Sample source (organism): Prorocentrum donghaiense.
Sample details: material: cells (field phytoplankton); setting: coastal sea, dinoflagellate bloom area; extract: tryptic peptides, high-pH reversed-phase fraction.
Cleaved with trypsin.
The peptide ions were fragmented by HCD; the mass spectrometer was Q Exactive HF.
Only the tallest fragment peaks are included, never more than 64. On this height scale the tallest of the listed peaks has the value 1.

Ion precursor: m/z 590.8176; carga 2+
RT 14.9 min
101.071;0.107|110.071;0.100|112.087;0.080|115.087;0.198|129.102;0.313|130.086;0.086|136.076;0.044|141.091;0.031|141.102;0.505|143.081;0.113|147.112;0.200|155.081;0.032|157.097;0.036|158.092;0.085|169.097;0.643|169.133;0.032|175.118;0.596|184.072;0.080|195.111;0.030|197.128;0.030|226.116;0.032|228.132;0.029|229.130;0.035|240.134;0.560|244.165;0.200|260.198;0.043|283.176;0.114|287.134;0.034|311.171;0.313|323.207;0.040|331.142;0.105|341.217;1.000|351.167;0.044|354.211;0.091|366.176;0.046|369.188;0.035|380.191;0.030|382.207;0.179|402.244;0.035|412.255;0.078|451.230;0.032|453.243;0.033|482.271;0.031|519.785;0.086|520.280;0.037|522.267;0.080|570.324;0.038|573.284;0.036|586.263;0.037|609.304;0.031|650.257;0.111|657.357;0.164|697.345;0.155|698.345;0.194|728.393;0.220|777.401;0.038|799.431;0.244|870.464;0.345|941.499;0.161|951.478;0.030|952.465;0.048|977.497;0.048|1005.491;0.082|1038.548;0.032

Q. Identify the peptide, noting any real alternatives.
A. AAPAAAASASAPPK - 0.99

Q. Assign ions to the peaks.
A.
- 147.112: y1
- 244.165: y2
- 341.217: y3
- 412.255: y4
- 570.324: y6
- 657.357: y7
- 728.393: y8
- 799.431: y9
- 870.464: y10
- 941.499: y11
- 1038.548: y12
- 519.785: y12++
- 143.081: b2
- 240.134: b3
- 311.171: b4
- 382.207: b5
- 453.243: b6
- 129.102: y1-H2O
- 130.086: y1-NH3
- 323.207: y3-H2O
- 115.087: a2
- 283.176: a4
- 354.211: a5
- 141.102: internal-AP-CO
- 169.097: internal-AP
- 195.111: internal-PP

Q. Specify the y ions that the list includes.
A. y1, y2, y3, y4, y6, y7, y8, y9, y10, y11 and y12.

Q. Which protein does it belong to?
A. CS domain-containing protein (PCOR1329_LOCUS36745, A0ABN9T8X0, Prorocentrum cordatum), residues 134 to 147.

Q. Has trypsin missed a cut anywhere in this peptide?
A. None present.